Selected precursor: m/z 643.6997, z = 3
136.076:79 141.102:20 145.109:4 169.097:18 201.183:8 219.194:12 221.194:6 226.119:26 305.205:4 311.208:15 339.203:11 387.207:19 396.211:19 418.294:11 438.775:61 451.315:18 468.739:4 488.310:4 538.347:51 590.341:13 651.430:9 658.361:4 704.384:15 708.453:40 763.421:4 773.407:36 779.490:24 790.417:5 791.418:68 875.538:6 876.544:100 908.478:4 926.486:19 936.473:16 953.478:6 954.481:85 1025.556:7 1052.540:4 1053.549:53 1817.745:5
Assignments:
451.315 → y1
538.347 → y2
651.430 → y3
708.453 → y4
779.490 → y5
876.544 → y6
438.775 → y6(2+)
488.310 → y7(2+)
418.294 → b1
590.341 → b3
704.384 → b4
791.418 → b5
954.481 → b6
1053.549 → b7
773.407 → b5-H2O
936.473 → b6-H2O
763.421 → a5
926.486 → a6
1025.556 → a7
141.102 → internal PA-CO
169.097 → internal PA
226.119 → internal PAG
339.203 → internal PAGL
136.076 → immonium Y
Assignment: [iTRAQ8plex]-LGDNSYVPAGLSK[iTRAQ8plex] - high
Elemental formula: C72[13C]14H141N21[15N]2O26 | Precursor error: -2.9 ppm | Explained intensity: 87% | Backbone bonds with an ion: 11 of 12

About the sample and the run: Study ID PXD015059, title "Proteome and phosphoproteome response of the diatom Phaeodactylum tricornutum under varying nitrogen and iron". The sample was taken from Phaeodactylum tricornutum. Conditions of this sample: material: cells; fraction: fraction 2. The instrument used was LTQ Orbitrap Velos.